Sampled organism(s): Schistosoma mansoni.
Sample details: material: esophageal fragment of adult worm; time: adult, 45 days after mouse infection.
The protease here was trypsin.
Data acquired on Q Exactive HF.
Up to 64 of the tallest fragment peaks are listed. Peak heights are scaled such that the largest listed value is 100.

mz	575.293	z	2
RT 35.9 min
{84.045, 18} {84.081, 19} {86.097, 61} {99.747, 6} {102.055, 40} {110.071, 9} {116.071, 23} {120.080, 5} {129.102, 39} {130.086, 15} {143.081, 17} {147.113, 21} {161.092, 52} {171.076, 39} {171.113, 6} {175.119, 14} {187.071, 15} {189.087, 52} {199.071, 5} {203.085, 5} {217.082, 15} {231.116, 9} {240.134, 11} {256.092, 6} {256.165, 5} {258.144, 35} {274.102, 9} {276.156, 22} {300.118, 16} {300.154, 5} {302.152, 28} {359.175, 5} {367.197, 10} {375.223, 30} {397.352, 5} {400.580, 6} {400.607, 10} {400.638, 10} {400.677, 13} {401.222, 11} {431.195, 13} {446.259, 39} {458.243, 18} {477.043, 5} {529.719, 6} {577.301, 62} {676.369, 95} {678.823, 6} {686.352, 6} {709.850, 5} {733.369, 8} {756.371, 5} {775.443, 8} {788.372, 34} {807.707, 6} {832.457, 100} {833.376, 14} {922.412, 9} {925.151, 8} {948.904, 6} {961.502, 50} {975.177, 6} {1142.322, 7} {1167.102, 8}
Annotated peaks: 147.113 -> y1 +K, 276.156 -> y2 +E, 375.223 -> y3 +V, 446.259 -> y4 +A, 577.301 -> y5 +M, 676.369 -> y6 +V, 775.443 -> y7 +V, 832.457 -> y8 +G, 961.502 -> y9 +E, 189.087 -> b2 +TS, 129.102 -> y1-H2O, 130.086 -> y1-NH3, 258.144 -> y2-H2O, 171.076 -> b2-H2O, 300.118 -> b3-H2O, 161.092 -> a2, 171.113 -> internal-AV, 187.071 -> internal-EG, 199.071 -> internal-SE-H2O, 203.085 -> internal-MA, 217.082 -> internal-SE, 231.116 -> internal-VM, 256.092 -> internal-SEG-H2O, 256.165 -> internal-GVV, 274.102 -> internal-SEG, 300.154 -> internal-AVE, 302.152 -> internal-VMA, 401.222 -> internal-VVMA, 431.195 -> internal-MAVE, 84.045 -> immonium E-H2O, 84.081 -> immonium K-NH3, 102.055 -> immonium E
Leading candidate: TSEGVVMAVEK
Posterior probability: 99%
Backbone bonds with an ion: 9 of 10; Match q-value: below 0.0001; Protein: Proteasome subunit alpha type (A0A3Q0KE53); Organism: Schistosoma mansoni; Neutral mass: 1148.571 Da